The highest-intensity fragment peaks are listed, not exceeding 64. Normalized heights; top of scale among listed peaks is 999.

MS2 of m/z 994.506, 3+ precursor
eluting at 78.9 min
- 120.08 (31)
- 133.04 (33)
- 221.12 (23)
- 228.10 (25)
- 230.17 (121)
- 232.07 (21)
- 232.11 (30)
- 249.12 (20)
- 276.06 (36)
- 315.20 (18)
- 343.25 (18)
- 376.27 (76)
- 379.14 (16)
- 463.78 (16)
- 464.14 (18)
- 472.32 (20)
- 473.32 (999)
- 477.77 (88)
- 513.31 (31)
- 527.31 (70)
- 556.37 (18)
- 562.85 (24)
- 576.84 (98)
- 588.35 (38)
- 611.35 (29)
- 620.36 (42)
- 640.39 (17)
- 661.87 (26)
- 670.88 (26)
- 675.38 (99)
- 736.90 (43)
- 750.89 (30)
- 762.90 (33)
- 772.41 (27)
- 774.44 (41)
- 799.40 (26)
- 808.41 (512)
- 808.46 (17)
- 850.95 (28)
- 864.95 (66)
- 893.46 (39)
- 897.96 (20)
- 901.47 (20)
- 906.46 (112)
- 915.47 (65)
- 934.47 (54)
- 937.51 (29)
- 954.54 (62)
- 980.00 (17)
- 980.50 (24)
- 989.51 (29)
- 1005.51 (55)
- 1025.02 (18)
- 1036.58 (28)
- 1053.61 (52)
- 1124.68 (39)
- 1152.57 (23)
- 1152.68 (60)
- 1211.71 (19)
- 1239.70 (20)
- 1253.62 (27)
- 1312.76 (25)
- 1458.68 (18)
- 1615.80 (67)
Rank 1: [TMT6plex]-LGRTPAEVVSTC[Carbamidomethyl]DITFAC[Carbamidomethyl]VSDPK[TMT6plex]
Confidence: 99%
Mods: a TMT 6/10/11-plex tag on the N-terminus, carbamidomethylation on C12, carbamidomethylation on C18 and a TMT 6/10/11-plex tag on K23
Calculated monoisotopic mass: 2980.5404 Da
Matched intensity: 88%
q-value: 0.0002
Neutral mass: 2980.496 Da
Order not shown by the fragments: G2-R3, T4-E7
Annotation:
- 120.08 (31) imm F
- 133.04 (33) imm C(cam)
- 221.12 (23) internal-TF-CO
- 228.10 (25) ?
- 230.17 (121) intact tag
- 232.07 (21) internal-AC[Carbamidomethyl]
- 232.11 (30) ?
- 249.12 (20) internal-TF
- 276.06 (36) internal-C[Carbamidomethyl]D
- 315.20 (18) ?
- 343.25 (18) b1
- 376.27 (76) y1
- 379.14 (16) internal-FAC[Carbamidomethyl]
- 463.78 (16) ?
- 464.14 (18) internal-STC[Carbamidomethyl]D
- 472.32 (20) ?
- 473.32 (999) y2
- 477.77 (88) b7 2+
- 513.31 (31) ?
- 527.31 (70) b8 2+
- 556.37 (18) b3
- 562.85 (24) ?
- 576.84 (98) b9 2+
- 588.35 (38) y3
- 611.35 (29) b10-H2O 2+
- 620.36 (42) b10 2+
- 640.39 (17) b4-NH3
- 661.87 (26) b11-H2O 2+
- 670.88 (26) b11 2+
- 675.38 (99) y4
- 736.90 (43) ?
- 750.89 (30) b12 2+
- 762.90 (33) ?
- 772.41 (27) ?
- 774.44 (41) y5
- 799.40 (26) b13-H2O 2+
- 808.41 (512) b13 2+
- 808.46 (17) ?
- 850.95 (28) ?
- 864.95 (66) b14 2+
- 893.46 (39) ?
- 897.96 (20) ?
- 901.47 (20) ?
- 906.46 (112) b15-H2O 2+
- 915.47 (65) b15 2+
- 934.47 (54) y6
- 937.51 (29) b7-NH3
- 954.54 (62) b7
- 980.00 (17) b16-H2O 2+
- 980.50 (24) b16-NH3 2+
- 989.51 (29) ?
- 1005.51 (55) y7
- 1025.02 (18) ?
- 1036.58 (28) b8-NH3
- 1053.61 (52) b8
- 1124.68 (39) a9
- 1152.57 (23) y8
- 1152.68 (60) b9
- 1211.71 (19) a10
- 1239.70 (20) b10
- 1253.62 (27) y9
- 1312.76 (25) ?
- 1458.68 (18) ?
- 1615.80 (67) b13

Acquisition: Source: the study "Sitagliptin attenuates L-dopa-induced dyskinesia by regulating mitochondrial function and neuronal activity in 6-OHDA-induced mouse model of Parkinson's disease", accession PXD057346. Biological source: Mus musculus. Sample conditions: run type: fraction series; material: striatum; mixed conditions: vehicle + L-dopa and sitagliptin + L-dopa; fraction: fraction 07. The digest was prepared with trypsin. MS2 spectra: HCD, acquired on Orbitrap Exploris 240.